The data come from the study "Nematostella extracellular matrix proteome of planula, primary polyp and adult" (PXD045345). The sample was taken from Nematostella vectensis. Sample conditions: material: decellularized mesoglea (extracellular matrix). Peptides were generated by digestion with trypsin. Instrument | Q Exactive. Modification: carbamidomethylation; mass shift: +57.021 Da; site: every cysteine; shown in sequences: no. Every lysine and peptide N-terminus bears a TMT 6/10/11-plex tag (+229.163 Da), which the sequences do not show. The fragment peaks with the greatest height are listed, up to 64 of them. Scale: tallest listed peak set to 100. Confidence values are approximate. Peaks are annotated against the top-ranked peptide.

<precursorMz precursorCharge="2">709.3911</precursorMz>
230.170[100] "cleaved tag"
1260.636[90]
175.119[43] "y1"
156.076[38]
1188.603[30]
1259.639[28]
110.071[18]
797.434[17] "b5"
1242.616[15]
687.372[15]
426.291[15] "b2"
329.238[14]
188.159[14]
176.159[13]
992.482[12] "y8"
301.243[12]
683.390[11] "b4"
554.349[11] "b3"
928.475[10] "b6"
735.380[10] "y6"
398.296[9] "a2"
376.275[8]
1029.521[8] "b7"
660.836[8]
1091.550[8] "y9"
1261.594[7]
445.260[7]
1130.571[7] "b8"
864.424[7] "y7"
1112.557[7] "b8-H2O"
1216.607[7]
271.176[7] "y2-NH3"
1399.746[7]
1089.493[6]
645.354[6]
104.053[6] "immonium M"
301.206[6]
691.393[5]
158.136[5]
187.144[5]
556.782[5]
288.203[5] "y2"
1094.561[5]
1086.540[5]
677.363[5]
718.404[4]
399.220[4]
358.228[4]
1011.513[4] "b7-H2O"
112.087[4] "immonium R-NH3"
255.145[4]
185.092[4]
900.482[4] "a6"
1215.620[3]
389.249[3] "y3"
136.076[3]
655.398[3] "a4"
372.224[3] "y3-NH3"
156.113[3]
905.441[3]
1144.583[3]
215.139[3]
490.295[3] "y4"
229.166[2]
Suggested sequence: PVQENMTTIR (prob. 99%)
Chemical formula: C57[13C]4H105N16[15N]O19S | Backbone bonds with an ion: 9 of 9 | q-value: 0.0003 | Organism: Nematostella vectensis | Order not fixed by the main ion series: none